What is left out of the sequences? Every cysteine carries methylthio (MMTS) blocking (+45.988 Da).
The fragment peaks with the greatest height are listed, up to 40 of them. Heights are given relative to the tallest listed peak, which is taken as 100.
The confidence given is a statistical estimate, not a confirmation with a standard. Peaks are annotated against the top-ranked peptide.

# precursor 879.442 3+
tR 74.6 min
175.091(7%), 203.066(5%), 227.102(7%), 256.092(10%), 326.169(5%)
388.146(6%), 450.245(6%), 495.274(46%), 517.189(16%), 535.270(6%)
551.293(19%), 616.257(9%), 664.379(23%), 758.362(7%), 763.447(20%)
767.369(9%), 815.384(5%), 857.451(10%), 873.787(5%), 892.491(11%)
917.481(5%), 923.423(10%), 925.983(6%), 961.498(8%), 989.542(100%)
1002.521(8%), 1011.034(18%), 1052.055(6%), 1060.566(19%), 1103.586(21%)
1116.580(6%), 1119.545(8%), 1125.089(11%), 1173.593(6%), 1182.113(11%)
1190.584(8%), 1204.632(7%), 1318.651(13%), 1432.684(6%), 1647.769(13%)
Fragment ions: 450.245 is y3 +FQR; 551.293 is y4 +T; 664.379 is y5 +I; 763.447 is y6 +V; 892.491 is y7 +E; 989.542 is y8 +P; 495.274 is y8(2+); 1103.586 is y9 +N; 1204.632 is y10 +T; 857.451 is y15(2+); 925.983 is y16(2+) +H; 961.498 is y17(2+) +A; 1011.034 is y18(2+) +V; 1060.566 is y19(2+) +V; 1125.089 is y20(2+) +E; 1182.113 is y21(2+) +N; 203.066 is b2 +DS; 388.146 is b4 +AN; 517.189 is b5 +E; 616.257 is b6 +V; 923.423 is b9 +VAH; 1119.545 is b11 +PV; 1190.584 is b12 +A; 1318.651 is b13 +Q; 1432.684 is b14 +N; 767.369 is b15(2+) +T; 1647.769 is b16 +N; 1002.521 is y18-17(2+); 1052.055 is y19-17(2+); 1116.580 is y20-17(2+); 1173.593 is y21-17(2+); 256.092 is b3-18; 758.362 is b15-18(2+); 815.384 is b16-18(2+); 227.102 is internal-PE; 326.169 is internal-PEV
ID: DSANEVVAHPVAQNTNPEVITFQR [99%]
Modifications: none
Theoretical neutral mass: 2635.2990 Da
Bond coverage: 19 of 23
Precursor neutral mass: 2635.304 Da
Order taken from the database: D1-S2, P10-V11, F22-R24

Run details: Sample: Paramecium triaurelia. Conditions of this sample: strain: 51; material: whole cells; time: about 1.5 h before onset of autogamy; extract: anti-FLAG immunoprecipitation. Digestion protease: trypsin. Spectra from LTQ Orbitrap Elite.